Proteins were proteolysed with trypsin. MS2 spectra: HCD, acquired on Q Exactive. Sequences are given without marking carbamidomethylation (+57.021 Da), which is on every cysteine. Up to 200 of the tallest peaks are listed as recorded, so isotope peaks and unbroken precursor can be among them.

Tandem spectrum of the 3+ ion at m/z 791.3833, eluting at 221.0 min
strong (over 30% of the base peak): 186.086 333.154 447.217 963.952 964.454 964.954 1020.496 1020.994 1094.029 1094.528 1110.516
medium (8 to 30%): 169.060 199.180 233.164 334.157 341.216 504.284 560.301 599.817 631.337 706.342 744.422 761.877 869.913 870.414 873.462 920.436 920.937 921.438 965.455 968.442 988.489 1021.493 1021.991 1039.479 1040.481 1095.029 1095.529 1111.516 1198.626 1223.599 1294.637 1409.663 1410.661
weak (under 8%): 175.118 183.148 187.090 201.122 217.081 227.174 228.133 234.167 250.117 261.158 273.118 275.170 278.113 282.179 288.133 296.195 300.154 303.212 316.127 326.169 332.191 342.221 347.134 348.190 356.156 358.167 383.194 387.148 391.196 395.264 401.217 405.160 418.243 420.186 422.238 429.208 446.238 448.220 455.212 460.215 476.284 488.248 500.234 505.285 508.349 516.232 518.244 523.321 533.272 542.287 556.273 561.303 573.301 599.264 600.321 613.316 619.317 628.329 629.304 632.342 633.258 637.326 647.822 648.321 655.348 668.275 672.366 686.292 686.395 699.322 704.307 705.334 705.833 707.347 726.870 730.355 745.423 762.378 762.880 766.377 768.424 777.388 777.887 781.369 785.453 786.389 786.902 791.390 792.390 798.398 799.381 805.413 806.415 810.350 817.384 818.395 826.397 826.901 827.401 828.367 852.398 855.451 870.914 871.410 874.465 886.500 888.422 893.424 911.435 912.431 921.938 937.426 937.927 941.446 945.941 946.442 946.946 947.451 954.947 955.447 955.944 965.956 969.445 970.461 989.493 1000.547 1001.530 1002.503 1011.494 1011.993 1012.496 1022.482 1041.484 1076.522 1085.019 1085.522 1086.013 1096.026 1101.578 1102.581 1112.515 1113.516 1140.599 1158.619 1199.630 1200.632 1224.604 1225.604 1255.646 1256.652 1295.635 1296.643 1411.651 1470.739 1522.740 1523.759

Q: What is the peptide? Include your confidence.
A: GQFISTSEIDALAAM(diox)VSDSNKR
Est. probability: 0.90
Lower-ranked matches: n/a

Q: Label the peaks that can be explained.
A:
175.12: y1+
303.21: y2+
504.28: y4+
619.32: y5+
706.34: y6+
805.41: y7+
968.44: y8+
1039.48: y9+
1110.52: y10+
1223.60: y11+
1294.64: y12+
647.82: y12++
1409.66: y13+
705.33: y13++
1522.74: y14+
761.88: y14++
826.40: y15++
869.91: y16++
920.44: y17++
963.95: y18++
1020.50: y19++
1094.03: y20++
186.09: b2+
333.15: b3+
446.24: b4+
533.27: b5+
911.44: y17-H2O++
954.95: y18-H2O++
1011.49: y19-H2O++
1085.02: y20-H2O++
169.06: b2-NH3+
316.13: b3-NH3+
429.21: b4-NH3+
418.24: a4+
201.12: internal IS
217.08: internal SE
233.16: internal FI-CO
261.16: internal FI
300.15: internal IDA
348.19: internal FIS
405.16: internal STSE
187.09: b2+ M+1
234.17: internal FI-CO M+1
334.16: b3+ M+1
505.29: y4+ M+1
648.32: y12++ M+1
705.83: y13++ M+1
707.35: y6+ M+1
762.38: y14++ M+1
762.88: y14++ M+2
806.42: y7+ M+1
826.90: y15++ M+1
827.40: y15++ M+2
870.41: y16++ M+1
870.91: y16++ M+2
871.41: y16++ M+3
920.94: y17++ M+1
921.44: y17++ M+2
921.94: y17++ M+3
955.45: y18-H2O++ M+1
955.94: y18-H2O++ M+2
964.45: y18++ M+1
964.95: y18++ M+2
965.46: y18++ M+3
969.45: y8+ M+1
1011.99: y19-H2O++ M+1
1012.50: y19-H2O++ M+2
1020.99: y19++ M+1
1021.49: y19++ M+2
1021.99: y19++ M+3
1040.48: y9+ M+1
1041.48: y9+ M+2
1085.52: y20-H2O++ M+1
1094.53: y20++ M+1
1095.03: y20++ M+2
1095.53: y20++ M+3
1111.52: y10+ M+1
1112.52: y10+ M+2
1113.52: y10+ M+3
1224.60: y11+ M+1
1225.60: y11+ M+2
1295.64: y12+ M+1
1296.64: y12+ M+2
1410.66: y13+ M+1

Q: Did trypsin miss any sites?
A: Cleavage was missed after K21, for a total of 1.

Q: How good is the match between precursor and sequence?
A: Against the calculated m/z of 791.3848, the error is -1.9 ppm.